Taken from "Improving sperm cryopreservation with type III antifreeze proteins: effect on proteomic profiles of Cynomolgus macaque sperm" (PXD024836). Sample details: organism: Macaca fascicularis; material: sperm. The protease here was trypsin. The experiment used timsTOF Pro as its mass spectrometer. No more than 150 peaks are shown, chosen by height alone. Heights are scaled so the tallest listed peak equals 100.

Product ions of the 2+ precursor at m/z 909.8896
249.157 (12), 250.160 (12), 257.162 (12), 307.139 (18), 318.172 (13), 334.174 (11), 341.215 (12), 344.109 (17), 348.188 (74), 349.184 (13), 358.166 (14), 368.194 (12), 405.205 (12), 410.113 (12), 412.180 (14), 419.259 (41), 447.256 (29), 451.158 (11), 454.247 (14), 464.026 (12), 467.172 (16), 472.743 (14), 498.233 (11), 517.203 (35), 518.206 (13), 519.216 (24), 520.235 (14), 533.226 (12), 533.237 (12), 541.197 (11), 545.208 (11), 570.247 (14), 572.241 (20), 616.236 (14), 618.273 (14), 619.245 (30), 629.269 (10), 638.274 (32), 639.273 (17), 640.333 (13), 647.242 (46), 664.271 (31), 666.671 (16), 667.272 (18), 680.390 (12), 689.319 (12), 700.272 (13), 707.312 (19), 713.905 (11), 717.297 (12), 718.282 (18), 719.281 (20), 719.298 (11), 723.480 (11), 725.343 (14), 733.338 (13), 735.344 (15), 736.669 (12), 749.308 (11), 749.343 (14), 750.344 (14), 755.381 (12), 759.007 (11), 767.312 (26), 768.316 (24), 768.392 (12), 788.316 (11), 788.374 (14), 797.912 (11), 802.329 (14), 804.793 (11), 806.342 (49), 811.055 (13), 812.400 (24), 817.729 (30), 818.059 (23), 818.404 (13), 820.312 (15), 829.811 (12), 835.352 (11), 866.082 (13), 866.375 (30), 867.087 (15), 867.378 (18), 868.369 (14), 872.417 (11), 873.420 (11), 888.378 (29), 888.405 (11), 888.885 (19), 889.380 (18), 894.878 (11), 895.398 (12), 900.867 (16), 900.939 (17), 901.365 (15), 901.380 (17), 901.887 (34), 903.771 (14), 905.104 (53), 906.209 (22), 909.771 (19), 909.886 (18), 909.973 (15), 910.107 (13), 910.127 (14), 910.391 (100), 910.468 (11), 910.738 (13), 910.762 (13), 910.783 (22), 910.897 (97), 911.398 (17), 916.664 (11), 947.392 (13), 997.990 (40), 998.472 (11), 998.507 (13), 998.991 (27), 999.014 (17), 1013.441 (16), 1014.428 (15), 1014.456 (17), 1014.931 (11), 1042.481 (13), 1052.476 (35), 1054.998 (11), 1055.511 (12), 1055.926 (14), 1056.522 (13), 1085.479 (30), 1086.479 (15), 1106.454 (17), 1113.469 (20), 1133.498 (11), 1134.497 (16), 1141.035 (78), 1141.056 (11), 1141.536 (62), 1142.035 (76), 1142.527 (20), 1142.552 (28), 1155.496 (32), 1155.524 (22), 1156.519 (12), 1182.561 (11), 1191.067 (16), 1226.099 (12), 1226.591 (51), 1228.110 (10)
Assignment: GVMDNFAAFVEK[Carbamyl]C[Carbamidomethyl]C[Carbamidomethyl]K, fairly high
Mods: carbamylation on K12, carbamidomethylation on C13 and carbamidomethylation on C14
Calculated monoisotopic mass: 1817.7899 Da
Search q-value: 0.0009
Neutral mass: 1817.765 Da
Residues the ladder does not order: G1-N5, C14-K15
Explained peaks:
- 806.34: b8
- 647.24: b6-NH3
- 1052.48: b10
- 517.20: b5
- 638.27: y4
- 664.27: b6
- 866.38: y6
- 767.31: y5
- 768.32: y5 iso1
- 1155.52: y9
- 867.38: y6 iso1
- 307.14: y2
- 718.28: b7-NH3
- 639.27: y4 iso1
- 1013.44: y7
- 467.17: y3
- 518.21: b5 iso1
- 717.30: b7-H2O
- 1156.52: y9 iso1
- 749.31: y5-H2O